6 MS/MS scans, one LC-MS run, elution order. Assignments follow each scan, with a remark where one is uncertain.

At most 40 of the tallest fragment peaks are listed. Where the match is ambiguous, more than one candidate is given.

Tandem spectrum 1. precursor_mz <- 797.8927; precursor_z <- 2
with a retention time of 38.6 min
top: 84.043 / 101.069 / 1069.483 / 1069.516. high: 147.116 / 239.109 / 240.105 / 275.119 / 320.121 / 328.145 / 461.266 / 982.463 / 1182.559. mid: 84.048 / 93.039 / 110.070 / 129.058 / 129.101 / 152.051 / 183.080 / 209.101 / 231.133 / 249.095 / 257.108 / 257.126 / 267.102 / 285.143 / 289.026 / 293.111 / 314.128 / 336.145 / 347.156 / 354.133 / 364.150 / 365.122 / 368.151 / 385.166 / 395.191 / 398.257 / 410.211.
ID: GVQQLSDNYENLSK - 90%
Labelled peaks: 147.116 is y1, 461.266 is y4, 982.463 is y8, 1069.483 is y9, 1182.559 is y10, 129.101 is a2

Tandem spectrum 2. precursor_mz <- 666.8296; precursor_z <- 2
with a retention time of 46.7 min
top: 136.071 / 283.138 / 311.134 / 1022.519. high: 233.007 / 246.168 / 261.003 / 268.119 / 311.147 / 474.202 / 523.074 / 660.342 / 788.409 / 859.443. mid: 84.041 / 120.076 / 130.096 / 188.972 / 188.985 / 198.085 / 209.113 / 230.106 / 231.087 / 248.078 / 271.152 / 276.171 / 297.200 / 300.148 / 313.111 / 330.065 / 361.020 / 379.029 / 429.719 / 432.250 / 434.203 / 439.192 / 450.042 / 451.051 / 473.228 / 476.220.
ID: YFYAQAIDDVK - 90%
Labelled peaks: 660.342 is y6, 788.409 is y7, 859.443 is y8, 1022.519 is y9, 311.134 is b2, 474.202 is b3, 283.138 is a2, 434.203 is int. YAQA

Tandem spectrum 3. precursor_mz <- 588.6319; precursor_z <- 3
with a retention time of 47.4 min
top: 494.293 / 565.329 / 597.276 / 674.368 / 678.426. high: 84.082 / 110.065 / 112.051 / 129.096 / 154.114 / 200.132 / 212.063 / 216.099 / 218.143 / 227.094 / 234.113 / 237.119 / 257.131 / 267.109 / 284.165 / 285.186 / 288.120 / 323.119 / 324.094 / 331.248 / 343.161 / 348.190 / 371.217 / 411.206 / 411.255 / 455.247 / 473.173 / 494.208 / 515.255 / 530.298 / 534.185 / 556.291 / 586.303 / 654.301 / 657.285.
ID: ASVENLNDNEIAYIAK - 60%
Labelled peaks: 494.293 is y4, 565.329 is y5, 678.426 is y6, 597.276 is b6-NH3, 84.082 is K-NH3 immonium

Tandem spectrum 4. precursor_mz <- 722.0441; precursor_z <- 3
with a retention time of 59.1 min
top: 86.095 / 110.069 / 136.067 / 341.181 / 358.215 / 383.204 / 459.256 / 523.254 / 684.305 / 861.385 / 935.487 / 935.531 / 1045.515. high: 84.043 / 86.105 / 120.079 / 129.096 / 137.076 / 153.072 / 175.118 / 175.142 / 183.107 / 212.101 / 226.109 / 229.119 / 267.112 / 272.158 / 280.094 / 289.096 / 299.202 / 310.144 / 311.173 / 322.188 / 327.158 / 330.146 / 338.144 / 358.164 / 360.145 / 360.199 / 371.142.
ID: QIQGM[+15.9949]SAELAIASLEFTPNK - 90%
Labelled peaks: 358.215 is y3, 459.256 is y4, 935.487 is y8, 861.385 is b8, 1045.515 is b10, 341.181 is y3-NH3, 86.095 is L/I immonium, 120.079 is F immonium

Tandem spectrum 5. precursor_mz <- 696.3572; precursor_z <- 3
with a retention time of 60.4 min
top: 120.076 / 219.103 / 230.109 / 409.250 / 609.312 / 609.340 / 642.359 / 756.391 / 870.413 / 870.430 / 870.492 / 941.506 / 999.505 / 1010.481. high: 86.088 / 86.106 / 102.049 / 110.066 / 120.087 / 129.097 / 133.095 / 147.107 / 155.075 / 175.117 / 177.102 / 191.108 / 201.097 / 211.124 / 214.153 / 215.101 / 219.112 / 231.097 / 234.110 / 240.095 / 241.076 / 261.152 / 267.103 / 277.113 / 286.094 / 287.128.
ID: KSQALNVEAFENFAEYVK - 90%
Labelled peaks: 409.250 is y3, 609.312 is y5, 756.391 is y6, 870.430 is y7, 642.359 is b6, 941.506 is b9

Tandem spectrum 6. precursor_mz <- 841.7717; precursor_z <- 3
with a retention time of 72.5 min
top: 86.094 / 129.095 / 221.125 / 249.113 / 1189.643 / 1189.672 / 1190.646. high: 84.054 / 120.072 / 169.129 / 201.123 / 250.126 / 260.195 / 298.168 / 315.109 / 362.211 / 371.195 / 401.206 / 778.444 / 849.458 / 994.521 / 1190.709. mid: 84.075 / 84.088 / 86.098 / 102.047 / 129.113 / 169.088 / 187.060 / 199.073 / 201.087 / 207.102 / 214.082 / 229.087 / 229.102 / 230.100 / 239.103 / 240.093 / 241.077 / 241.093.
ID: AELSSQQFQGEVQELAIEEFLK - 60%
Labelled peaks: 260.195 is y2, 778.444 is y6, 849.458 is y7, 201.087 is b2, 401.206 is b4, 86.098 is L/I immonium

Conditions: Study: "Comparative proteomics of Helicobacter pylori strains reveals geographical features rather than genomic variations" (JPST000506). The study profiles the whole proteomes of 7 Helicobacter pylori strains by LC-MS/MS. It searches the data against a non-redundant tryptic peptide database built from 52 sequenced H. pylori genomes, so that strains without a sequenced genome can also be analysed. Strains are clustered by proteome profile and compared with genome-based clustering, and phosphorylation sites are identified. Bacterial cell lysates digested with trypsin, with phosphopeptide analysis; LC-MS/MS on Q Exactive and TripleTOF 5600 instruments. Sample details: organism: Helicobacter pylori. The peptides come from proteins digested with trypsin.